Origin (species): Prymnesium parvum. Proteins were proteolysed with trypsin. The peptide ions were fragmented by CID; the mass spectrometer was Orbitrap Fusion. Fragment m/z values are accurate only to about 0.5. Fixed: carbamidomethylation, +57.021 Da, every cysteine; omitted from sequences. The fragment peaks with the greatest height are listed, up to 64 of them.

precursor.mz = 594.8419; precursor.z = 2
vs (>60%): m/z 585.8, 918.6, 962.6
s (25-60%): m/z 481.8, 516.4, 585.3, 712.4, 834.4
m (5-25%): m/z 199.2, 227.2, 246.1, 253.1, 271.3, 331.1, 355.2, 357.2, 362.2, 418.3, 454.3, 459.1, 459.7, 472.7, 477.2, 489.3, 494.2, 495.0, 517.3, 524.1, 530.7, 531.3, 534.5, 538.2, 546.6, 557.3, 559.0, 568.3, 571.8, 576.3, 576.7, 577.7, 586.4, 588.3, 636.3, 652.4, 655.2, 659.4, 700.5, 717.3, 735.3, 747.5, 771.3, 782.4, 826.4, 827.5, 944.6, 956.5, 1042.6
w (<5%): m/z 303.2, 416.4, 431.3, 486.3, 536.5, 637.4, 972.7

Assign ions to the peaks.
331.1 -> y3 +ALK, 418.3 -> y4 +S, 531.3 -> y5 +L, 747.5 -> y7 +DT, 834.4 -> y8 +S, 962.6 -> y9 +Q, 481.8 -> y9^2, 227.2 -> b2 +LI, 355.2 -> b3 +Q, 557.3 -> b5 +SD, 771.3 -> b7 +TL, 1042.6 -> b10 +SAL, 199.2 -> a2, 585.8 -> p-18^2

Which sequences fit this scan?
  LIQSDTLSALK, 99%